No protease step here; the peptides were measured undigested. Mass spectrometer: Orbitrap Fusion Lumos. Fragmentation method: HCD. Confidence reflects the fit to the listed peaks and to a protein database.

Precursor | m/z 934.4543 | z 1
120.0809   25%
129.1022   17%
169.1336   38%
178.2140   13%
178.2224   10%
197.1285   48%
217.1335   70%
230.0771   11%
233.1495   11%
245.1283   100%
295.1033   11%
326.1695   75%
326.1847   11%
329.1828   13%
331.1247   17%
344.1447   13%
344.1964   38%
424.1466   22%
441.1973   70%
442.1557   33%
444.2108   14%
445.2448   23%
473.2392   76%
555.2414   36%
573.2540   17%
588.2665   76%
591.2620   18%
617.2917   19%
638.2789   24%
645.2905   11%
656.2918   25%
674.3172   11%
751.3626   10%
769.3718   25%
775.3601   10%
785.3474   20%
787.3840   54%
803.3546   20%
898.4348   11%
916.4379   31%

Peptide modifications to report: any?
Modifications to report: none.

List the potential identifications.
FPVEDGGTL 99%

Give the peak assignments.
245.1283 [b2], 588.2665 [b5], 473.2392 [b4], 326.1695 [internal PVE], 441.1973 [internal PVED], 217.1335 [a2], 787.3840 [y8], 197.1285 [internal PV], 169.1336 [internal PV-CO], 344.1964 [b3], 555.2414 [internal PVEDGG], 916.4379 [parent-H2O], 769.3718 [y8-H2O], 120.0809 [imm F], 445.2448 [a4], 803.3546 [b8], 785.3474 [b8-H2O], 617.2917 [a6], 591.2620 [y6], 573.2540 [y6-H2O], 331.1247 [internal DGGT], 444.2108 [y5-H2O], 329.1828 [y4-H2O], 344.1447 [internal VED], 645.2905 [b6], 233.1495 [y2], 230.0771 [internal DGG], 775.3601 [a8]

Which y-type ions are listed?
y2, y6 and y8.

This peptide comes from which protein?
Rho guanine nucleotide exchange factor 26 (ARHGEF26, Q96DR7), residues 51 to 59.

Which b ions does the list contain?
b2, b3, b4, b5, b6 and b8.